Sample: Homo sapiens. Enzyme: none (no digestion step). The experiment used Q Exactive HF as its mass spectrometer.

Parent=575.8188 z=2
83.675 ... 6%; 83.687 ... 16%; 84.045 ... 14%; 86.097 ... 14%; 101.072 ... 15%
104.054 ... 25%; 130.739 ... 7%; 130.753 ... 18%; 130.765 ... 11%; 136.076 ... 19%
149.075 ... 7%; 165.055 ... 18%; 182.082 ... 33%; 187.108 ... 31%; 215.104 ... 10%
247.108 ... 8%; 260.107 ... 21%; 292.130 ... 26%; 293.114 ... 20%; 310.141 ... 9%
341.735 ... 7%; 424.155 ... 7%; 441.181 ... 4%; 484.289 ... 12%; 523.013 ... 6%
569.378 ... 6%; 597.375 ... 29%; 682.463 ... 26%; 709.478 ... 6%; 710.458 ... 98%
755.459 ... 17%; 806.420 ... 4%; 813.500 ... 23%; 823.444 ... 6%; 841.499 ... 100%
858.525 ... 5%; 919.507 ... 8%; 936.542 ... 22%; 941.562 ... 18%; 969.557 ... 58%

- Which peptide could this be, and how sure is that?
  DVIRLIMQY, probability 0.99

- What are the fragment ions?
  182.082 → y1
310.141 → y2
441.181 → y3
823.444 → y6
936.542 → y7
215.104 → b2
484.289 → b4
597.375 → b5
710.458 → b6
841.499 → b7
969.557 → b8
292.130 → y2-H2O
293.114 → y2-NH3
424.155 → y3-NH3
806.420 → y6-NH3
919.507 → y7-NH3
187.108 → a2
569.378 → a5
682.463 → a6
813.500 → a7
941.562 → a8
260.107 → int. MQ
84.045 → immonium Q-NH3
86.097 → immonium L/I
101.072 → immonium Q
104.054 → immonium M
136.076 → immonium Y

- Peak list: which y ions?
  y1, y2, y3, y6 and y7.